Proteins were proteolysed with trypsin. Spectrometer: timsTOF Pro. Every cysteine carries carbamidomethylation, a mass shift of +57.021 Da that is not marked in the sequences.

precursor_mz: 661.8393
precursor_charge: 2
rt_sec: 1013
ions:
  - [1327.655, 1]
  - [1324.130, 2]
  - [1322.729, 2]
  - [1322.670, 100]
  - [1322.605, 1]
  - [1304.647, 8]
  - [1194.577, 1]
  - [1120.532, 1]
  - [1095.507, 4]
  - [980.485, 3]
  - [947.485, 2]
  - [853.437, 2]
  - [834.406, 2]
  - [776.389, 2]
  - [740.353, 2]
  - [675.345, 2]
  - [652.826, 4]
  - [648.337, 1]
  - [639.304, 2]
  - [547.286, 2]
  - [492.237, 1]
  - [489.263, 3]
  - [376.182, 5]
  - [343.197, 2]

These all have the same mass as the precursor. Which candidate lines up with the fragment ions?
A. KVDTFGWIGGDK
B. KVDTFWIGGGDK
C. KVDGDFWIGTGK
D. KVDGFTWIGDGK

Result: D, KVDGFTWIGDGK. Matched b and y ions stand at 10 for A, 6 for B, 4 for C and 12 for D.

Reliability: very high
Interpreted peaks:
parent	1322.670
y4	376.182
parent-H2O++	652.826
y10	1095.507
y5	489.263
y9	980.485
y6	675.345
b5	547.286
b7	834.406
y7	776.389
b8	947.485
b3	343.197
y11	1194.577
b6	648.337
Apparently also in the isolation window: VLEQLTFSTER, 2+, precursor 661.85. Ions: y4 492.237, y5 639.304, y6 740.353, y7 853.437